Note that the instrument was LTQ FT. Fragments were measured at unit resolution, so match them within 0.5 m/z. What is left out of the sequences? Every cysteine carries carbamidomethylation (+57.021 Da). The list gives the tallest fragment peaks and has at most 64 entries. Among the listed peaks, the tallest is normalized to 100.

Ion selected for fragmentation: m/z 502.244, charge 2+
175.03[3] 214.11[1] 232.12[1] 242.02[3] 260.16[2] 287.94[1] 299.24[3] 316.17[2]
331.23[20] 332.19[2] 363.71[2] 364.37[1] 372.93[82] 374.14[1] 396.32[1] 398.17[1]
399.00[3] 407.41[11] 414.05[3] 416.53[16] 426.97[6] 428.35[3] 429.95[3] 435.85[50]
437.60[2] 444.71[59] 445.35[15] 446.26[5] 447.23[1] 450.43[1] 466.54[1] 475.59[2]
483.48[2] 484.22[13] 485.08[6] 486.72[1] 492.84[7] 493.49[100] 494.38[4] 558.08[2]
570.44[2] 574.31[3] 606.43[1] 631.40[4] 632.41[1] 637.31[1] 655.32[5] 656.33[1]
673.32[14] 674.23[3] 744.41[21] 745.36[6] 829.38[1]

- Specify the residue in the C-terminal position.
  Arginine, R.

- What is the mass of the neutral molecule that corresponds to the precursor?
  M = (m/z − 1.00728) × 2 = 1002.473 Da.

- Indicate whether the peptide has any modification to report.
  Modified: yes (oxidation on P2).

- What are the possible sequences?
  DP[+15.9949]DTEVRR
P(correct): 0.85

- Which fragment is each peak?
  {"175.03": "y1", "331.23": "y2", "444.71": "y7(2+)", "574.31": "b5", "673.32": "b6", "435.85": "y7-18(2+)", "655.32": "b6-18", "493.49": "precursor-18(2+)", "656.33": "b6-18 13C", "674.23": "b6 13C"}

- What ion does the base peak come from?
  Assignment for m/z 493.49: precursor-18(2+), i.e. the whole peptide after loss of water.

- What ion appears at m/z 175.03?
  The ion observed at m/z 175.03 is y1. It represents the last residue (R), charge 1+.

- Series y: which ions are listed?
  y1, y2 and y7.

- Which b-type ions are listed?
  b5 and b6.